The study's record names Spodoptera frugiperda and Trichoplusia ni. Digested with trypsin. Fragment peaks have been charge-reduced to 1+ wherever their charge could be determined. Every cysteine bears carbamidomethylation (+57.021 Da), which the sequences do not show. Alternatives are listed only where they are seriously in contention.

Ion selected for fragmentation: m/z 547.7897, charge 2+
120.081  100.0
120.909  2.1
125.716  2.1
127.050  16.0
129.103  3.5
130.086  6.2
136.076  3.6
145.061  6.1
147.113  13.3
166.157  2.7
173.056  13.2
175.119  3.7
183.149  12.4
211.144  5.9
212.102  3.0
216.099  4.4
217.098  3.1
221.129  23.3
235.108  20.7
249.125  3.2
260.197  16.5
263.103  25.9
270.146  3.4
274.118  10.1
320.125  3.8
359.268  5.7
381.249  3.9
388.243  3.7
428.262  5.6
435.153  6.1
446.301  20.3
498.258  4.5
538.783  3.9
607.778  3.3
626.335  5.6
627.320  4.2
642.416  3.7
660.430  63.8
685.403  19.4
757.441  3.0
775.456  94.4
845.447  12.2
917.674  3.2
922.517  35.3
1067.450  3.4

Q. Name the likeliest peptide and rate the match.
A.
- GDFDLTSVLK: very strong, 99%

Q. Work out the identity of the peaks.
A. 147.113 (y1) | 260.197 (y2) | 359.268 (y3) | 446.301 (y4) | 660.430 (y6) | 775.456 (y7) | 922.517 (y8) | 173.056 (b2) | 320.125 (b3) | 435.153 (b4) | 129.103 (y1-H2O) | 130.086 (y1-NH3) | 642.416 (y6-H2O) | 757.441 (y7-H2O) | 145.061 (a2) | 538.783 (p-H2O++) | 235.108 (int DF-CO) | 263.103 (int DF) | 120.081 (imm. F)